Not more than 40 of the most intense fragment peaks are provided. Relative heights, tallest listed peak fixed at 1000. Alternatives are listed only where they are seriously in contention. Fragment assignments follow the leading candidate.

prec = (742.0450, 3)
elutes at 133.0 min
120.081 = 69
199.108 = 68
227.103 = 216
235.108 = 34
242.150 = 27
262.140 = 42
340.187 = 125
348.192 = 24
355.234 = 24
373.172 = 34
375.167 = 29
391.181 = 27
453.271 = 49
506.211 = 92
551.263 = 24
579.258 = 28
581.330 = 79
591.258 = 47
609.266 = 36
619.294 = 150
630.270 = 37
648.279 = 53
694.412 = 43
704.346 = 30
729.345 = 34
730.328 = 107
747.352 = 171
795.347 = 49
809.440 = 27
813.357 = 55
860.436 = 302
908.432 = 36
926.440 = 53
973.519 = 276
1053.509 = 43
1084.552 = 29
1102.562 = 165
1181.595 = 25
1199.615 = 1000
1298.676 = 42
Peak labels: 262.140 y2 +DK, 391.181 y3 +E, 506.211 y4 +D, 619.294 y5 +I, 747.352 y6 +Q, 860.436 y7 +L, 973.519 y8 +I, 1102.562 y9 +E, 1199.615 y10 +P, 1298.676 y11 +V, 235.108 b2 +FS, 579.258 b5 +SAW, 813.357 b7 +SF, 926.440 b8 +L, 373.172 y3-18, 729.345 y6-18, 730.328 y6-17, 1084.552 y9-18, 1181.595 y10-18, 375.167 b4-18, 648.279 b6-18, 795.347 b7-18, 908.432 b8-18, 551.263 a5, 199.108 internal PE-28, 227.103 internal PE, 242.150 internal LQ, 340.187 internal PEI, 348.192 internal SFL, 355.234 internal ILQ, 453.271 internal PEIL, 581.330 internal PEILQ, 694.412 internal PEILQI, 120.081 immonium F
Best candidate: FSSAWSFLVPEILQIDEDK (very high, 99%)
Bond coverage: 13 of 18 | Species: Staphylococcus aureus | Measured neutral mass: 2223.113 Da | Residues whose order the peaks leave open: F1-S2, S3-W5, S6-F7, D18-K19

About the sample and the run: The sample analysed here came from Staphylococcus aureus. The peptides come from proteins digested with trypsin. Which instrument? Orbitrap Fusion Lumos.